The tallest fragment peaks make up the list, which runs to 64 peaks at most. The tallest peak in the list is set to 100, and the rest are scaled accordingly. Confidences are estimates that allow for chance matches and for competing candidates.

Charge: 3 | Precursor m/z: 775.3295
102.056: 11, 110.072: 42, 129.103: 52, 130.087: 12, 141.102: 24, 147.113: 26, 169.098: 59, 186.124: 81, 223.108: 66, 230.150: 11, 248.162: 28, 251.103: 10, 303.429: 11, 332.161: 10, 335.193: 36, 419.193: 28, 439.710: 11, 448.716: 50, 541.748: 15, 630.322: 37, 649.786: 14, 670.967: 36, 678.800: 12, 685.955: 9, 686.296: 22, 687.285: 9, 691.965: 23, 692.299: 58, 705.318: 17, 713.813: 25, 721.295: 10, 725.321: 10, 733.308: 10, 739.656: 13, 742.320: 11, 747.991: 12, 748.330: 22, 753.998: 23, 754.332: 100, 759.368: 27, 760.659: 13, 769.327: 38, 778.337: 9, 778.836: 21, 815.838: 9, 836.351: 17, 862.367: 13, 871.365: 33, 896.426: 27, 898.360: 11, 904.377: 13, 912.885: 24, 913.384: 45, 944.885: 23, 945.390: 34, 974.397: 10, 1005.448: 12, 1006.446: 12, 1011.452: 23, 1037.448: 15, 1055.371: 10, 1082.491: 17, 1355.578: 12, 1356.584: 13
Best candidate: SYK[+57.0215]M[+15.9949]ADEAGSEADHEGTHSTK
Match confidence: 90%
Could also be: none found
Elemental formula: C93H142N28O40S
Calculated mass: 2322.9659 Da
Error: +0.3 ppm
Matched intensity: 59%
Bond coverage: 15 of 20
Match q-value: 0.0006
Protein match: Fibrinogen alpha chain (FGA, P02671)
Location: 600-620
Measured neutral mass: 2322.967 Da
Stretches of unproven order: S1-Y2, A5-D6, S10-E11, G16-H18
Labelled peaks:
102.06: imm E
110.07: imm H
129.10: y1-H2O
130.09: y1-NH3
147.11: y1
223.11: a2
230.15: y2-H2O
248.16: y2
251.10: b2
335.19: y3
419.19: b3-NH3
439.71: y8-H2O++
448.72: y8++
541.75: y10++
630.32: y6
649.79: y12++
691.97: y19+++
705.32: b6-CH4SO
713.81: y14++
754.00: precursor-CH4SO+++
759.37: y7
769.33: b6
778.34: y15++
862.37: y17-H2O++
871.37: y17++
896.43: y8
898.36: b7
912.89: y18-CH4SO++
913.38: y18-CH4SO++ 13C
944.89: y18++
945.39: y18++ 13C
1005.45: y19-CH4SO++
1011.45: y9
1037.45: y19++
1082.49: y10
1355.58: y13
1356.58: y13 13C

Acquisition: The study's record names Homo sapiens and Mycobacterium tuberculosis H37Rv. Recorded for this sample: material: exhaled breath condensate; extract: total protein, trypsin digest. Enzymatic digestion was performed using trypsin. Mass spectrometer used: Q Exactive HF-X.